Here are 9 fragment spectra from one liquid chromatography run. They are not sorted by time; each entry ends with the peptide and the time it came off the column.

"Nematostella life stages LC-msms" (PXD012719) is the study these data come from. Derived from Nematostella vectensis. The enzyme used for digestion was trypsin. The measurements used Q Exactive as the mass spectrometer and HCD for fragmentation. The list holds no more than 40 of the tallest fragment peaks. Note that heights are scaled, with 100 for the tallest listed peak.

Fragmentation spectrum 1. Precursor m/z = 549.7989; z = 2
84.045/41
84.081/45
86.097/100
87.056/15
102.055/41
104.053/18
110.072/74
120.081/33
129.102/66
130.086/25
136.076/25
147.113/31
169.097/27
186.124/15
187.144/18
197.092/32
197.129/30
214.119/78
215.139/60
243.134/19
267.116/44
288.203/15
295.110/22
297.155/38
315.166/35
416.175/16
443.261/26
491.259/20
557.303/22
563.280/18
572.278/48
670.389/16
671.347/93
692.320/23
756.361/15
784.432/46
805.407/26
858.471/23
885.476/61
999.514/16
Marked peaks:
  416.175 y(4)
  572.278 y(5)
  671.347 y(6)
  784.432 y(7)
  885.476 y(8)
  999.514 y(9)
  214.119 b(2)
  315.166 b(3)
  491.259 y(9)-H2O++
  197.092 b(2)-NH3
  297.155 b(3)-H2O
  186.124 a(2)
  187.144 TL-CO internal
  197.129 TL-H2O internal
  215.139 TL internal
  84.045 imm. Q-NH3
  86.097 imm. L/I
  87.056 imm. N
Best hit: VNTLVRPDGQ
Estimated confidence: 99%
RT (min): 51.8

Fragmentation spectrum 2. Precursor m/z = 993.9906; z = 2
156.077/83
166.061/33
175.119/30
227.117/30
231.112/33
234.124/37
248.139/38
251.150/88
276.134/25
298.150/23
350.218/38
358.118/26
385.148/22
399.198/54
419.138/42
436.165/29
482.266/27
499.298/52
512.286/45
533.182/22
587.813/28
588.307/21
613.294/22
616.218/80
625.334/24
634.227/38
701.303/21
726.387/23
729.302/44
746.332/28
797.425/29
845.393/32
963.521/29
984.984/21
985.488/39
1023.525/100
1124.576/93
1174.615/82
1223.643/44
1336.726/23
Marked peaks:
  156.077 y(1)
  227.117 y(2)
  298.150 y(3)
  399.198 y(4)
  512.286 y(5)
  797.425 y(7)
  1023.525 y(9)
  1124.576 y(10)
  1223.643 y(11)
  1336.726 y(12)
  276.134 b(2)
  436.165 b(3)
  419.138 b(3)-NH3
  533.182 b(5)-NH3
  634.227 b(6)-NH3
  746.332 b(7)-H2O
  845.393 b(8)-H2O
  248.139 a(2)
  984.984 parent-H2O++
  985.488 parent-NH3++
  625.334 PEWVI internal
  726.387 PEWVIT internal
Best hit: QFC[+57.0215]GGTLVTPEWVITAAH
Estimated confidence: 99%
RT (min): 118.3

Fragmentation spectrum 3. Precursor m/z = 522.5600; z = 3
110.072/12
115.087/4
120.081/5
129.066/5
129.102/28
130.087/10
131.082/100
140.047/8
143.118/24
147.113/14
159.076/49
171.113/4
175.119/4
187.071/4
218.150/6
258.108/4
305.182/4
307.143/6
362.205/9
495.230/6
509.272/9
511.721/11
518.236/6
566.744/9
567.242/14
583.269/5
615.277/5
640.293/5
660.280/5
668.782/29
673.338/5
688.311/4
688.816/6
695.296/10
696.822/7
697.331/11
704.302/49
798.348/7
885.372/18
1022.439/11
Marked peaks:
  147.113 y(1)
  218.150 y(2)
  305.182 y(3)
  362.205 y(4)
  509.272 y(5)
  798.348 y(7)
  885.372 y(8)
  1022.439 y(9)
  511.721 y(9)++
  668.782 y(12)++
  704.302 y(13)++
  159.076 b(2)
  129.102 y(1)-H2O
  130.087 y(1)-NH3
  566.744 y(10)-H2O++
  567.242 y(10)-NH3++
  695.296 y(13)-H2O++
  131.082 a(2)
  129.066 AG internal
  187.071 GE internal
  258.108 EQ internal
  110.072 imm. H
  120.081 imm. F
Best hit: SAAGEQHSC[+57.0215]EFGSAK
Estimated confidence: 99%
RT (min): 45.8

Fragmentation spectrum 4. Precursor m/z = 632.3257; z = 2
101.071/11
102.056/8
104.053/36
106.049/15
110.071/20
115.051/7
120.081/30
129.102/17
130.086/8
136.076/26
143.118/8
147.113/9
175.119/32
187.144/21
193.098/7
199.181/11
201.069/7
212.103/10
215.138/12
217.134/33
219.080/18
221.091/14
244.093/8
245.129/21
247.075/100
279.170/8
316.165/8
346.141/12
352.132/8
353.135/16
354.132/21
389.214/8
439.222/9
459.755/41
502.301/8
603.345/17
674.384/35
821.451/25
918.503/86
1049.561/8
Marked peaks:
  175.119 y(1)
  389.214 y(3)
  502.301 y(4)
  603.345 y(5)
  674.384 y(6)
  821.451 y(7)
  918.503 y(8)
  459.755 y(8)++
  247.075 b(2)
  346.141 b(3)
  219.080 a(2)
  187.144 TI-CO internal
  215.138 TI internal
  217.134 PF-CO internal
  245.129 PF internal
  316.165 PFA internal
  104.053 imm. M
  120.081 imm. F
Best hit: MDVPFATIVDR
Estimated confidence: 99%
RT (min): 106.0

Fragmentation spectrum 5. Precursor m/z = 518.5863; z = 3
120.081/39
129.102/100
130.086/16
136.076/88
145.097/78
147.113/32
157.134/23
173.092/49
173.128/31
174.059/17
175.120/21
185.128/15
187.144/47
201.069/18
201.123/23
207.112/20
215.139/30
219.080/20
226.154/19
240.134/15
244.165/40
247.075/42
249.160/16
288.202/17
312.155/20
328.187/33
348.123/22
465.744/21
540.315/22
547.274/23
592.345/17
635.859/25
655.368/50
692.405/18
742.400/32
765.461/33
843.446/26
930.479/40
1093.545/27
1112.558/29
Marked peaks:
  175.120 y(1)
  655.368 y(5)
  328.187 y(5)++
  742.400 y(6)
  843.446 y(7)
  930.479 y(8)
  465.744 y(8)++
  1093.545 y(9)
  547.274 y(9)++
  247.075 b(2)
  348.123 b(3)
  219.080 a(2)
  120.081 imm. F
  136.076 imm. Y
Best hit: MDTLYSTSPHFVR
Estimated confidence: 99%
RT (min): 69.1

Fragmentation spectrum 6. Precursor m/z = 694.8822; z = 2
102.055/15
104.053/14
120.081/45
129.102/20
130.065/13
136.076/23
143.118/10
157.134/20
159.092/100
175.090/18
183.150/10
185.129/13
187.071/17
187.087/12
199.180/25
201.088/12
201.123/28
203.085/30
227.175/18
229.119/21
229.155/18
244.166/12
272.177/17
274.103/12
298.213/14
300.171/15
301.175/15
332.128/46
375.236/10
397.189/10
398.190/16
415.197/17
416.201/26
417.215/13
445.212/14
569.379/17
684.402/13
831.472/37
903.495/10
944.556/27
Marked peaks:
  229.155 y(2)
  569.379 y(5)
  684.402 y(6)
  831.472 y(7)
  944.556 y(8)
  203.085 b(2)
  332.128 b(3)
  445.212 b(4)
  175.090 a(2)
  417.215 a(4)
  102.055 imm. E
  104.053 imm. M
  120.081 imm. F
Best hit: MAEIIFDALRPL
Estimated confidence: 99%
RT (min): 131.3

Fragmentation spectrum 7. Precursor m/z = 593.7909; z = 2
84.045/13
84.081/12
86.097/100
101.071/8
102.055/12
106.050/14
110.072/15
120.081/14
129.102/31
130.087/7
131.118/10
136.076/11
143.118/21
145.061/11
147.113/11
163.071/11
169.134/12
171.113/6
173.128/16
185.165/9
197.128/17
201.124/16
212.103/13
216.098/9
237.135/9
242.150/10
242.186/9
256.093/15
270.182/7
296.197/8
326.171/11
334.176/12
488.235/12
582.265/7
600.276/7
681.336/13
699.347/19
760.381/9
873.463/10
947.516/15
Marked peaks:
  106.050 y(1)
  163.071 y(2)
  488.235 y(5)
  237.135 b(2)
  600.276 b(5)
  699.347 b(6)
  145.061 y(2)-H2O
  582.265 b(5)-H2O
  681.336 b(6)-H2O
  296.197 VPV internal
  326.171 PVE internal
  84.045 imm. E-H2O
  102.055 imm. E
  110.072 imm. H
  120.081 imm. F
Best hit: VHFDTVPVEGS
Estimated confidence: 99%
RT (min): 69.7

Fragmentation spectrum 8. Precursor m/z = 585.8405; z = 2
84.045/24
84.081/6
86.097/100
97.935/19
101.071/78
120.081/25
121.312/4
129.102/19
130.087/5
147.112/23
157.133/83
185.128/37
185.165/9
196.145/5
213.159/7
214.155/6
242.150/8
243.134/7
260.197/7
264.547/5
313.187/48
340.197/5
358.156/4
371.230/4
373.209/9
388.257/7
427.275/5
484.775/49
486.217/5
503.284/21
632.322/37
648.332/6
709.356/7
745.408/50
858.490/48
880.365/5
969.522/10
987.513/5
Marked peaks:
  147.112 y(1)
  260.197 y(2)
  388.257 y(3)
  503.284 y(4)
  632.322 y(5)
  745.408 y(6)
  373.209 y(6)++
  858.490 y(7)
  185.128 b(2)
  313.187 b(3)
  129.102 y(1)-H2O
  130.087 y(1)-NH3
  371.230 y(3)-NH3
  969.522 y(8)-NH3
  484.775 y(8)-H2O++
  157.133 a(2)
  214.155 LQ-CO internal
  242.150 LQ internal
  243.134 LE internal
  486.217 LEDQ internal
  84.045 imm. E-H2O
  84.081 imm. K-NH3
  86.097 imm. L/I
  101.071 imm. Q
Best hit: ALQILEDQLK
Estimated confidence: 99%
RT (min): 85.7

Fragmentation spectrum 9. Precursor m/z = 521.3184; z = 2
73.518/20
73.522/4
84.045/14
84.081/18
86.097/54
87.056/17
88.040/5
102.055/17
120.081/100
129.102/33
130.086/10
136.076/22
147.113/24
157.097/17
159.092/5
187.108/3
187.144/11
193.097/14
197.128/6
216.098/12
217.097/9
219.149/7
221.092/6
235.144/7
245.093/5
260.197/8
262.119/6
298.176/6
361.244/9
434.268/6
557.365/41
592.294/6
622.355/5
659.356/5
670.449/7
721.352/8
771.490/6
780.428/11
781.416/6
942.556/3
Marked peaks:
  147.113 y(1)
  260.197 y(2)
  361.244 y(3)
  557.365 y(5)
  670.449 y(6)
  771.490 y(7)
  942.556 y(9)
  157.097 b(2)
  130.086 y(1)-NH3
  434.268 y(8)-H2O++
  129.102 a(2)
  298.176 PVT internal
  84.081 imm. K-NH3
  86.097 imm. L/I
  87.056 imm. N
Best hit: VGNTIPVTIK
Estimated confidence: 99%
RT (min): 63.4